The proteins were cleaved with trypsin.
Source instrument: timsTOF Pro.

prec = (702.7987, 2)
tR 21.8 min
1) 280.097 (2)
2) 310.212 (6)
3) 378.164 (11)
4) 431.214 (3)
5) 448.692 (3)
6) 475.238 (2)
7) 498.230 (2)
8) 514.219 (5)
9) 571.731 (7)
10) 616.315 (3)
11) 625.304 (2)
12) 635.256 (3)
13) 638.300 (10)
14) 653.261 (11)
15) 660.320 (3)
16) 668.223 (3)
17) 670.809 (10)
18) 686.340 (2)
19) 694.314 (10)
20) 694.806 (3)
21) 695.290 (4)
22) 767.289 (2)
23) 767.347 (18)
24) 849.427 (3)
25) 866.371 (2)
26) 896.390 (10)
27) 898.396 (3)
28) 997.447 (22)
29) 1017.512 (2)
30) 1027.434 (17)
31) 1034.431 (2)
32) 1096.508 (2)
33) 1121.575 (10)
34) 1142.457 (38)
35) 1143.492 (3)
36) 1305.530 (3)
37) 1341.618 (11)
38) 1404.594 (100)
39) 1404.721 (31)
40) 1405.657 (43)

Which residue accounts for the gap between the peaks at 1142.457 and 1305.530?
The separation is 163.073, consistent with tyrosine (Y) at residue mass 163.063.

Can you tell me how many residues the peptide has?
A total of 10 residues.

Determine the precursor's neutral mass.
The m/z less the proton mass (1.00728), all multiplied by 2, is 1403.583 Da.

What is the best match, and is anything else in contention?
VYDMEEYYHR
Match confidence: near certain, 99%
Not ruled out: nothing close

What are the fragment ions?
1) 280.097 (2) unassigned
2) 310.212 (6) unassigned
3) 378.164 (11) b_3
4) 431.214 (3) unassigned
5) 448.692 (3) y_6++
6) 475.238 (2) y_3
7) 498.230 (2) unassigned
8) 514.219 (5) y_7++
9) 571.731 (7) y_8++
10) 616.315 (3) unassigned
11) 625.304 (2) unassigned
12) 635.256 (3) unassigned
13) 638.300 (10) y_4
14) 653.261 (11) y_9++
15) 660.320 (3) unassigned
16) 668.223 (3) unassigned
17) 670.809 (10) unassigned
18) 686.340 (2) unassigned
19) 694.314 (10) unassigned
20) 694.806 (3) unassigned
21) 695.290 (4) unassigned
22) 767.289 (2) b_6
23) 767.347 (18) y_5
24) 849.427 (3) unassigned
25) 866.371 (2) unassigned
26) 896.390 (10) y_6
27) 898.396 (3) unassigned
28) 997.447 (22) unassigned
29) 1017.512 (2) unassigned
30) 1027.434 (17) y_7
31) 1034.431 (2) unassigned
32) 1096.508 (2) unassigned
33) 1121.575 (10) unassigned
34) 1142.457 (38) y_8
35) 1143.492 (3) unassigned
36) 1305.530 (3) y_9
37) 1341.618 (11) unassigned
38) 1404.594 (100) p
39) 1404.721 (31) unassigned
40) 1405.657 (43) unassigned

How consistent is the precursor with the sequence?
The error is +0.9 ppm, given a calculated m/z of 702.7981.

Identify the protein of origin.
Pro-cathepsin H (ctsh, A0A060YPS5, Oncorhynchus mykiss), residues 38 to 47; it is shared, with other genes numbering 2.

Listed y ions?
y3, y4, y5, y6, y7, y8 and y9.

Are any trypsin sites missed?
None.